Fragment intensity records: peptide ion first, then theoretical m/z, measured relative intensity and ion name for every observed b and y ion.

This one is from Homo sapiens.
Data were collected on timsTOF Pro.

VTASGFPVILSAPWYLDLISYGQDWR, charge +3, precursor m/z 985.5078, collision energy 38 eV
361.198 55 y2
416.214 10 b5
476.225 41 y3
563.282 67 b6
569.288 36 y9(2+)
604.284 19 y4
626.801 18 y10(2+)
660.335 17 b7
661.305 100 y5
759.404 45 b8
824.369 80 y6
872.488 58 b9
906.441 18 y14(2+)
911.401 55 y7
941.960 28 y15(2+)
985.572 23 b10
1024.485 82 y8
1042.018 20 y17(2+)
1072.604 49 b11
1098.560 35 y18(2+)
1137.569 25 y9
1143.641 37 b12
1196.620 37 y20(2+)
1252.596 68 y10
1365.680 26 y11
1426.773 8 b14
1528.743 30 y12

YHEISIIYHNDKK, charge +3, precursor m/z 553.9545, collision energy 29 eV
301.130 98 b2
390.235 54 y3
430.172 100 b3
504.278 32 y4
543.256 34 b4
559.304 92 y9(2+)
630.288 17 b5
641.337 37 y5
680.367 29 y11(2+)
743.372 80 b6
804.400 29 y6
856.456 51 b7
917.484 63 y7
1117.600 42 y9

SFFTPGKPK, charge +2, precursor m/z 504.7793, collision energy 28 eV
244.166 80 y2
382.176 97 b3
429.282 63 y4
483.224 81 b4
526.335 39 y5
627.382 100 y6
774.451 80 y7

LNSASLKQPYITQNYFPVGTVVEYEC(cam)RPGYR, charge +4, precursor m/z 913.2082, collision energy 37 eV
470.267 65 b9(2+)
492.257 35 y4
551.798 87 b10(2+)
608.340 73 b11(2+)
861.446 58 b15(2+)
891.436 22 y15(2+)
934.981 25 b16(2+)
964.970 100 y16(2+)
1046.501 38 y17(2+)
1102.589 10 b10
1103.523 42 y18(2+)
1167.552 58 y19(2+)
1218.076 15 y20(2+)
1274.618 53 y21(2+)
1316.721 22 b12

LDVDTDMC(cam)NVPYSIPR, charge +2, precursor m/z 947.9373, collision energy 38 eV
272.172 24 y2
328.187 25 b3
385.256 43 y3
443.214 46 b4
472.288 25 y4
544.261 22 b5
635.351 21 y5
659.288 18 b6
732.404 100 y6
790.329 19 b7
831.472 31 y7
945.515 10 y8
950.359 5 b8
1064.402 22 b9
1105.546 22 y9
1163.471 29 b10
1236.586 11 y10
1351.613 32 y11
1423.587 17 b12
1452.661 11 y12
1510.619 6 b13
1567.688 18 y13
1623.703 28 b14

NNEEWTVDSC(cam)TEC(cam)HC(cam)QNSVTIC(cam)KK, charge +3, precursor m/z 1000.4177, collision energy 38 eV
358.136 40 b3
487.178 55 b4
539.290 92 y9(2+)
548.323 8 y4
619.305 51 y10(2+)
673.258 78 b5
988.401 8 b8
1006.426 45 y16(2+)
1063.940 28 y17(2+)
1077.572 44 y9
1113.474 100 y18(2+)
1163.998 41 y19(2+)
1257.037 9 y20(2+)
1321.559 54 y21(2+)
1386.080 39 y22(2+)

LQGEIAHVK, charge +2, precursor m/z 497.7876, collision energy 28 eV
242.150 22 b2
299.171 14 b3
383.240 32 y3
428.214 7 b4
454.277 42 y4
541.298 2 b5
567.361 25 y5
612.335 11 b6
696.404 3 y6
749.394 2 b7
753.425 100 y7
848.462 2 b8
881.484 25 y8

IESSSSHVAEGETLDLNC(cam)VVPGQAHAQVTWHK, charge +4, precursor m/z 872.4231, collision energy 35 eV
330.166 50 b3
470.251 53 y3
631.823 34 y11(2+)
657.794 11 b13(2+)
680.349 100 y12(2+)
714.336 63 b14(2+)
729.884 56 y13(2+)
771.850 84 b15(2+)
779.418 53 y14(2+)
798.426 11 y6
827.389 20 b8
859.433 64 y15(2+)
898.427 31 b9
916.455 45 y16(2+)
965.428 76 b18(2+)
972.997 43 y17(2+)
1030.510 52 y18(2+)
1064.497 41 b20(2+)
1084.491 41 b11
1213.533 38 b12
1262.639 26 y11
1309.611 47 b25(2+)
1314.581 39 b13
1359.692 49 y12
1542.692 10 b15
1655.776 27 b16

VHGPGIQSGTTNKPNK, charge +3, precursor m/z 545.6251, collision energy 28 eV
237.135 45 b2
261.156 25 y2
294.156 56 b3
300.677 24 y5(2+)
351.201 59 y6(2+)
358.208 38 y3
391.209 36 b4
401.725 43 y7(2+)
417.217 30 b9(2+)
430.235 43 y8(2+)
448.230 67 b5
473.751 32 y9(2+)
486.303 85 y4
537.781 24 y10(2+)
561.314 96 b6
594.323 42 y11(2+)
600.346 85 y5
622.833 43 y12(2+)
671.360 26 y13(2+)
687.860 33 b14(2+)
689.373 5 b7
699.870 51 y14(2+)
701.394 100 y6
768.400 38 y15(2+)
776.405 21 b8
802.442 29 y7
833.426 47 b9
859.463 40 y8
934.474 14 b10
946.495 79 y9
1074.554 36 y10
1149.565 12 b12

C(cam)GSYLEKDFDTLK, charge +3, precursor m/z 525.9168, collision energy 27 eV
361.245 99 y3
468.155 14 b4
476.271 12 y4
554.798 57 y9(2+)
581.239 100 b5
623.340 38 y5
708.356 52 y12(2+)
738.367 54 y6
866.462 37 y7
953.403 75 b8
995.504 47 y8
1100.472 14 b9

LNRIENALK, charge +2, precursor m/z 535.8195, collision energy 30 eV
626.362 100 b5
687.404 44 y6
740.405 80 b6
811.442 59 b7
924.526 45 b8

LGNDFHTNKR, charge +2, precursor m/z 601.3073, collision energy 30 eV
285.156 28 b3
303.214 31 y2
400.183 31 b4
417.257 98 y3
518.305 84 y4
547.251 34 b5
655.363 100 y5
684.310 80 b6
785.358 13 b7
802.432 70 y6
899.401 39 b8
917.459 59 y7
1027.496 36 b9
1031.502 66 y8
1088.523 42 y9